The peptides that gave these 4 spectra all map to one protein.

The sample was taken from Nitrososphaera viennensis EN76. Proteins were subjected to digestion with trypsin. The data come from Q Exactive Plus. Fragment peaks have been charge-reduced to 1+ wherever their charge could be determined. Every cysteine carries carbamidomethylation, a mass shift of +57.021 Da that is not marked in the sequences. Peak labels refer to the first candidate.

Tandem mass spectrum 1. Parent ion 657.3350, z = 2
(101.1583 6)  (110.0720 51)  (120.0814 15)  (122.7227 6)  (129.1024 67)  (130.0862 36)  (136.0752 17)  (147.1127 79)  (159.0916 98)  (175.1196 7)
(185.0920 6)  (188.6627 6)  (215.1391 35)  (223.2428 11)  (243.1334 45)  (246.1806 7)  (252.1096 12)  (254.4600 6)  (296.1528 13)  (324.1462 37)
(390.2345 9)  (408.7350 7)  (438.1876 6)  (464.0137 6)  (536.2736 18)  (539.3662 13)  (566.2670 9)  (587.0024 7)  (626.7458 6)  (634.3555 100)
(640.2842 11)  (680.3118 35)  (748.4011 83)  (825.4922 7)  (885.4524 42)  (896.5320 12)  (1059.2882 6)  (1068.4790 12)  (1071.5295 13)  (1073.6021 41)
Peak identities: 110.07 imm(H) | 120.08 imm(F) | 129.10 y1-H2O | 130.09 y1-NH3 | 147.11 y1 | 159.09 imm(W) | 215.14 a2 | 243.13 b2 | 246.18 y2 | 252.11 int(HN) | 324.15 int(WH) | 390.23 y4 | 438.19 int(WHN) | 536.27 y9(2+) | 566.27 b4 | 634.36 y6 | 680.31 b5 | 748.40 y7 | 885.45 y8 | 1068.48 b9 | 1071.53 y9
First choice: LEWHNPFGSVK (99%)

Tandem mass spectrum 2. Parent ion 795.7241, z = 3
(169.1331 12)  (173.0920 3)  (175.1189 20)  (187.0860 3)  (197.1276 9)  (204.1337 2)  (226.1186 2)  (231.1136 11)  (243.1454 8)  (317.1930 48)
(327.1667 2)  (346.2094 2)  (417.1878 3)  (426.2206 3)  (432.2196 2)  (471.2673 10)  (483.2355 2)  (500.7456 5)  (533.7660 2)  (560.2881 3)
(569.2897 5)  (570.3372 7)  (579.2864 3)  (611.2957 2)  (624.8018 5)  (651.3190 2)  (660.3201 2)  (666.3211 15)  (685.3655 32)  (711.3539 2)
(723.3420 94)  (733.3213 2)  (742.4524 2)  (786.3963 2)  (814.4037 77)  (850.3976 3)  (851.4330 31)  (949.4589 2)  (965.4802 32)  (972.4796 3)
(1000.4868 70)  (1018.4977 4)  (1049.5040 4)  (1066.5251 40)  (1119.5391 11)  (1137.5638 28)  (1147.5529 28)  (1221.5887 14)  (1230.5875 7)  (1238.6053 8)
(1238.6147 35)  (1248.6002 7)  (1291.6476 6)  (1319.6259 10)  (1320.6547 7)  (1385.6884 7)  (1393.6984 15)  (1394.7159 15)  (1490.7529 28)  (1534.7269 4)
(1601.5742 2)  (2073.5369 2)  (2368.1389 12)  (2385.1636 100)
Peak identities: 173.09 int(TA) | 175.12 y1 | 243.15 int(NK) | 317.19 y3 | 426.22 y8(2+) | 432.22 y4 | 471.27 b4 | 483.24 y9(2+) | 500.75 b8(2+) | 533.77 y10(2+) | 560.29 y11-H2O(2+) | 569.29 y11(2+) | 570.34 b5 | 579.29 y5 | 611.30 y12-NH3(2+) | 624.80 b10(2+) | 651.32 b11-H2O(2+) | 660.32 b11(2+) | 666.32 y6 | 685.37 b6 | 723.34 y7 | 814.40 b7 | 851.43 y8 | 965.48 y9 | 1000.49 b8 | 1049.50 y10-NH3 | 1066.53 y10 | 1119.54 y11-H2O | 1137.56 y11 | 1147.55 b9 | 1221.59 y12-NH3 | 1230.59 b10-H2O | 1238.61 y12 | 1248.60 b10 | 1291.65 a11 | 1319.63 b11 | 1385.69 y13 | 1534.73 b13 | 2385.16 prec
First choice: RQSVVDEWFTATNKGSFDAAR (99%)

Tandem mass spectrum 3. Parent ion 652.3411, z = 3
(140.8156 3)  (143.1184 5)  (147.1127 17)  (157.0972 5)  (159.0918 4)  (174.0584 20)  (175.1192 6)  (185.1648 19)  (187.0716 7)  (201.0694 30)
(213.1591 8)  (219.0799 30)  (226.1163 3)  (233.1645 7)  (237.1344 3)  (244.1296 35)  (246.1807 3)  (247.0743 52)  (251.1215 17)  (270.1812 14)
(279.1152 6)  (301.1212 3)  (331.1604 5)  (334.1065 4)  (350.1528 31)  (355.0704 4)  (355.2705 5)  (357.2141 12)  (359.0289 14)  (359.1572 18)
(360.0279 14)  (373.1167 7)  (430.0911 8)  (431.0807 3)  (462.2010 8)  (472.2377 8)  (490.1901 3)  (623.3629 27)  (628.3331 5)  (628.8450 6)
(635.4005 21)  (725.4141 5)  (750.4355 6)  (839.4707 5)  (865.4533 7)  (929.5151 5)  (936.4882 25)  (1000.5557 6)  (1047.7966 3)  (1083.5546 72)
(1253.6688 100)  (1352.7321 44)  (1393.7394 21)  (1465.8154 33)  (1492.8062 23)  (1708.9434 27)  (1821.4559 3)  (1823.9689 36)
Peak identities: 147.11 y1 | 157.10 int(GV) | 185.16 int(VL-CO) | 187.07 int(AD) | 213.16 int(VL) | 219.08 a2 | 226.12 int(SGV-H2O) | 244.13 int(SGV) | 247.07 b2 | 270.18 int(GVL) | 334.11 b3 | 357.21 int(SGVL) | 359.16 int(DSGV) | 373.12 b4-H2O | 462.20 a5 | 490.19 b5 | 635.40 y5 | 750.44 y6 | 865.45 y7 | 936.49 y8 | 1083.55 y9 | 1253.67 y11 | 1352.73 y12 | 1465.82 y13 | 1708.94 y16 | 1823.97 y17
First choice: MDSGVLVGIFADDGRKFK (99%)

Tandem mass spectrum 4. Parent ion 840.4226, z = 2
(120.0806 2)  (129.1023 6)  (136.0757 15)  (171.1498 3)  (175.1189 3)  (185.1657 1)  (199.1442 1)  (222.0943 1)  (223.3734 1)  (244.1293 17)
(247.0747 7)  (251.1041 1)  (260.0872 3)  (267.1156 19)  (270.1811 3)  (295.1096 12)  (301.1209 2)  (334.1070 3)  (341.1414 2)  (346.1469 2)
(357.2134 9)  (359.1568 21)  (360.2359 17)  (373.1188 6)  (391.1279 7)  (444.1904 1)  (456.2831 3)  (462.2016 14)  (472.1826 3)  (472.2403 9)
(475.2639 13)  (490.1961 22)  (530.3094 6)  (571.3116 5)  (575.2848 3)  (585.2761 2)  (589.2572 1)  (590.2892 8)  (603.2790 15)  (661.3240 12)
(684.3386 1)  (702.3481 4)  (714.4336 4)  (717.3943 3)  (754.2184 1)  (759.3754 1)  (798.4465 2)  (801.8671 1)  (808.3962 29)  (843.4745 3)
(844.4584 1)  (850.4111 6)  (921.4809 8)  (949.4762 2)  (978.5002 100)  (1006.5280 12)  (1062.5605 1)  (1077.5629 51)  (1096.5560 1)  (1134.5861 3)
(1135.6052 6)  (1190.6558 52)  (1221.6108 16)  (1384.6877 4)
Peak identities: 120.08 imm(F) | 129.10 y1-H2O | 244.13 int(SGV) | 247.07 b2 | 260.09 int(DSG) | 270.18 int(GVL) | 334.11 b3 | 357.21 int(SGVL) | 359.16 int(DSGV) | 360.24 y3 | 373.12 b4-H2O | 391.13 b4 | 462.20 a5 | 472.18 b5-H2O | 475.26 y4 | 490.20 b5 | 575.28 a6 | 585.28 b6-H2O | 590.29 y5 | 603.28 b6 | 661.32 y6 | 684.34 b7-H2O | 702.35 b7 | 717.39 y14(2+) | 759.38 b8 | 808.40 y7 | 921.48 y8 | 978.50 y9 | 1077.56 y10 | 1190.66 y11
First choice: MDSGVLVGIFADDGRK (99%)

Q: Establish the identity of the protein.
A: Cysteine synthase (cysM2, A0A060HED8).

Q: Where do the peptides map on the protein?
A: LEWHNPFGSVK (35-45), RQSVVDEWFTATNKGSFDAAR (237-257), MDSGVLVGIFADDGRK (285-300), MDSGVLVGIFADDGRKFK (285-302).

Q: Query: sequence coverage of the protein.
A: Together they cover 50 out of 334 residues (15%).